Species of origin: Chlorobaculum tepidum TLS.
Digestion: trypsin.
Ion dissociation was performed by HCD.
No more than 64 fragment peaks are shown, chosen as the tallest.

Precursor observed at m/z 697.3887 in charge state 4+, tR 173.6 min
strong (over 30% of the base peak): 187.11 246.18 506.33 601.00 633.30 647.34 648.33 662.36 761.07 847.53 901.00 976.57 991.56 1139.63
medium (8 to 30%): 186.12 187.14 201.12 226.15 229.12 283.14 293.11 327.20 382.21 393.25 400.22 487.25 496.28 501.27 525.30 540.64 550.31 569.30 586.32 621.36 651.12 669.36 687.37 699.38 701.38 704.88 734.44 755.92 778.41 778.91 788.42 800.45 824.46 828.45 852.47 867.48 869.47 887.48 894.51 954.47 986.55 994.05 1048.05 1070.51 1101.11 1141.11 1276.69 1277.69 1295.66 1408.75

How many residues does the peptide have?
A total of 25 residues.

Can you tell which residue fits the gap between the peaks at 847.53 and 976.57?
With a residue mass of 129.04, glutamate (E) matches the gap of 129.04.

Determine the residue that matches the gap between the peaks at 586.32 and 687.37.
It works out to 101.05, which fits threonine (T) (residue mass 101.05).

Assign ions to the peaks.
internal KG (186.12), b2 (187.11), internal VT (201.12), internal PK (226.15), internal LD (229.12), y2 (246.18), internal YE (293.11), y3 (393.25), internal VGDK (400.22), b5 (487.25), y4 (506.33), internal PKGEL (525.30), b6 (586.32), y15+++ (601.00), y5 (621.36), b18+++ (647.34), internal PKGELH (662.36), b7-H2O (669.36), b7 (687.37), b14++ (699.38), y6 (734.44), b15++ (755.92), b21+++ (761.07), y13++ (788.42), b8 (800.45), b16++ (824.46), y7 (847.53), y14++ (852.47), y23+++ (867.48), b9-H2O (869.47), b9 (887.48), y15++ (901.00), y8 (976.57), b10 (986.55), y17++ (994.05), y19++ (1101.11), y9 (1139.63), b21++ (1141.11), y10 (1276.69), y10 13C (1277.69)

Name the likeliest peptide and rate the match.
{"SVGDKVTISVPKGELHYEILDIFVK": 0.99}

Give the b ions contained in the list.
b2, b5, b6, b7, b8, b9, b10, b14, b15, b16, b18 and b21.

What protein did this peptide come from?
Transcription elongation factor GreA (greA, Q8KCH5), residues 135 to 159.